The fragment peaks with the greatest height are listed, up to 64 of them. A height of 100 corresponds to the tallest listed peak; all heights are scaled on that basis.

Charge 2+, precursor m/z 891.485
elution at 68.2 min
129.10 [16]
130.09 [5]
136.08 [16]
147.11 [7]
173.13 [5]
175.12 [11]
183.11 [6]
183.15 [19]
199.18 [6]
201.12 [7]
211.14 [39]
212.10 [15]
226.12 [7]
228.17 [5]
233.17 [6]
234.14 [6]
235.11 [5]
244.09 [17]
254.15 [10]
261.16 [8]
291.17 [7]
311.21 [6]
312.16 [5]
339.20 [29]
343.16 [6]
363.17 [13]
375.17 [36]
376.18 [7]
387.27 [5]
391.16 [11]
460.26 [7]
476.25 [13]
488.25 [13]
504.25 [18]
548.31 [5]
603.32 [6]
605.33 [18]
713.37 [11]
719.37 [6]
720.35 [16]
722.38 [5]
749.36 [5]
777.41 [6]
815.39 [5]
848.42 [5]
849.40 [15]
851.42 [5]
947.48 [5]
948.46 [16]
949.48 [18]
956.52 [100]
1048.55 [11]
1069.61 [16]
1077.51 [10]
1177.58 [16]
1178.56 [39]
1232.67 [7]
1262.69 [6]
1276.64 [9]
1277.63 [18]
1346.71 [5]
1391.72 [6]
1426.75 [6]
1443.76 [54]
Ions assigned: 175.12 -> y1 +R; 387.27 -> y3 +VL; 956.52 -> y8; 1069.61 -> y9 +I; 1232.67 -> y10 +Y; 1346.71 -> y11 +N; 1443.76 -> y12 +P; 211.14 -> b2 +(+26.02)-IA; 339.20 -> b3 +Q; 713.37 -> b6 +PNY; 1426.75 -> y12-NH3; 777.41 -> y13-H2O++; 183.15 -> a2; 311.21 -> a3; 343.16 -> internal QDV; 375.17 -> internal PNY; 488.25 -> internal PNYI; 136.08 -> immonium Y
ID: (+26.02)-IAQPNYIPTQQDVLR
Chance of being right: 85%
Mods: an acetaldehyde adduct on the N-terminus; Theoretical neutral mass: 1780.9472 Da; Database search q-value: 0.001; Protein: Guanine nucleotide-binding protein G(i) subunit alpha-1 (GNAI1, P63096); Location: 162-176; Organism: Homo sapiens; Precursor neutral mass: 1780.955 Da; Residues whose order the peaks leave open: I1-A2, P8-D12, V13-L14

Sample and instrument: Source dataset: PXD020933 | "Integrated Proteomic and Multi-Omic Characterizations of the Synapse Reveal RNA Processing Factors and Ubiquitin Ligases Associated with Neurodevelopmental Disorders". The study's record names Homo sapiens and Mus musculus. Experimental condition: strain: hiPSC-derived induced neurons; material: induced neurons; time: 3 weeks; extract: postsynaptic density fraction. Enzyme used for proteolysis: trypsin. Note that the data were acquired on Q Exactive with HCD fragmentation.